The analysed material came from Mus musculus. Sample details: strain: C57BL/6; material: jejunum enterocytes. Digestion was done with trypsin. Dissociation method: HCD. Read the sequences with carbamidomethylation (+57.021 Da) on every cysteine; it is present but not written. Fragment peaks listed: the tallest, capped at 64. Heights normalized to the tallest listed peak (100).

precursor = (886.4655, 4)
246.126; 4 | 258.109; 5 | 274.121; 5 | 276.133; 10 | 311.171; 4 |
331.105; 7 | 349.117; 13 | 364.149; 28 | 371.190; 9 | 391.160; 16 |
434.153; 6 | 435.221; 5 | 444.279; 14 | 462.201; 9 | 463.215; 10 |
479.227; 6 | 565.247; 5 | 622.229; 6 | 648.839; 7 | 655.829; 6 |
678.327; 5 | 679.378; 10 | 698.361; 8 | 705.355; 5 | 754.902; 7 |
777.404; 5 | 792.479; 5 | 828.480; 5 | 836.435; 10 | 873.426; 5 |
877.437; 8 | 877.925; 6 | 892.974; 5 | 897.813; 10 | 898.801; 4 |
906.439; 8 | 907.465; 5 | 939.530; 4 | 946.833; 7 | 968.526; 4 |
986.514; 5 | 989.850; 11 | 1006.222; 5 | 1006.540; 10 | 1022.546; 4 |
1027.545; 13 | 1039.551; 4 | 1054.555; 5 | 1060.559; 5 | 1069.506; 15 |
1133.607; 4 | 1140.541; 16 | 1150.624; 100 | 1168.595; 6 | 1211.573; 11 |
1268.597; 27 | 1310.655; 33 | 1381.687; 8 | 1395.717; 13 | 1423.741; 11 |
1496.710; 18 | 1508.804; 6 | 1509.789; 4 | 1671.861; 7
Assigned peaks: 444.279 y4+ | 1054.555 y9+ | 1168.595 y10+ | 1395.717 y13+ | 698.361 y13++ | 1508.804 y14+ | 754.902 y14++ | 1671.861 y15+ | 836.435 y15++ | 892.974 y16++ | 897.813 y24+++ | 946.833 y25+++ | 989.850 y26+++ | 1027.545 y27+++ | 1060.559 y28+++ | 364.149 b3+ | 463.215 b4+ | 705.355 b6+ | 1039.551 y19-NH3++ | 435.221 a4+ | 311.171 internal-PNV
ID: TDFVLEFPRPVM(ox)PNVIYIGGINCHQGKPLSK - 90%
Modifications: oxidation on M12 | Formula: C161H252N42O44S2 | Theoretical neutral mass: 3541.8214 Da | Mass error: +3.2 ppm | Protein: UDP-glucuronosyltransferase 1A7 (Ugt1a7, Q6ZQM8) | Stretches of unproven order: T1-F3, P8-V15, G19-I21, C23-K27, P28-K31